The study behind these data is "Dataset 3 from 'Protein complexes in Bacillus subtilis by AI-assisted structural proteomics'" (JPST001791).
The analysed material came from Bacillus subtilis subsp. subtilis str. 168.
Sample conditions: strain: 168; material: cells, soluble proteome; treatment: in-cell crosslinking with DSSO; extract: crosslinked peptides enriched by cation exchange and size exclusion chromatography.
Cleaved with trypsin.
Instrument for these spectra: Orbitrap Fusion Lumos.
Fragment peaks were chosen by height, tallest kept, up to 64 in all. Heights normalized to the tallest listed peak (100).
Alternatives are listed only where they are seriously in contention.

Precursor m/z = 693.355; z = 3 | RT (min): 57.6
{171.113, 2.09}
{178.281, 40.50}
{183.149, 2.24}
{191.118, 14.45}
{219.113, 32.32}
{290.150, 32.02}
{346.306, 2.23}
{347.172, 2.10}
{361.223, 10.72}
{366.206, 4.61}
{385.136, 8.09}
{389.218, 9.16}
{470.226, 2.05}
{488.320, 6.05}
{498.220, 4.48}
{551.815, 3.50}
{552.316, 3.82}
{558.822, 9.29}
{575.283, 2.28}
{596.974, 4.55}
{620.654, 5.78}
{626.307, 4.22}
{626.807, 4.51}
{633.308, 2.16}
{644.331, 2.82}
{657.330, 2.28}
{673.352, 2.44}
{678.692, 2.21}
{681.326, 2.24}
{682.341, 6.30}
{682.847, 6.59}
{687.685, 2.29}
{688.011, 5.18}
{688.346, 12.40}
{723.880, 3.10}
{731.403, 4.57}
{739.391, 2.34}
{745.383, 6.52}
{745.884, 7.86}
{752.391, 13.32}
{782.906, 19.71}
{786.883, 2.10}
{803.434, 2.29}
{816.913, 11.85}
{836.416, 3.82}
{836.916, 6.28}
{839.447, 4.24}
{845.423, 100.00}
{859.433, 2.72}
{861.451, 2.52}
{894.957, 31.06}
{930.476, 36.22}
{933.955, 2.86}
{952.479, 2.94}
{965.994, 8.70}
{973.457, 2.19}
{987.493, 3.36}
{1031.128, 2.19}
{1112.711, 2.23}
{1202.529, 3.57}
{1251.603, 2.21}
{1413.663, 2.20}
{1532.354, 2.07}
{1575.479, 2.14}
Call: FAAIGEGTNDTRLEDIISR, 90%
Modified residues: none; Elemental formula: C88H144N26O32; Calculated mass: 2077.0440 Da; Share of listed intensity explained: 36%; Observed mass: 2077.043 Da; Residues whose order the peaks leave open: I4-E6, G7-D10, T11-D15, I16-S18
Ions assigned: y4 at 488.320; y9++ at 551.815; y13++ at 745.383; y16++ +IGE at 894.957; y16+++ at 596.974; y17++ +A at 930.476; y17+++ at 620.654; y18++ +A at 965.994; y18+++ at 644.331; b2 +FA at 219.113; b3 +A at 290.150; b18++ at 952.479; a2 at 191.118; precursor-NH3+++ at 687.685; y9++ M+1 at 552.316; y13++ M+1 at 745.884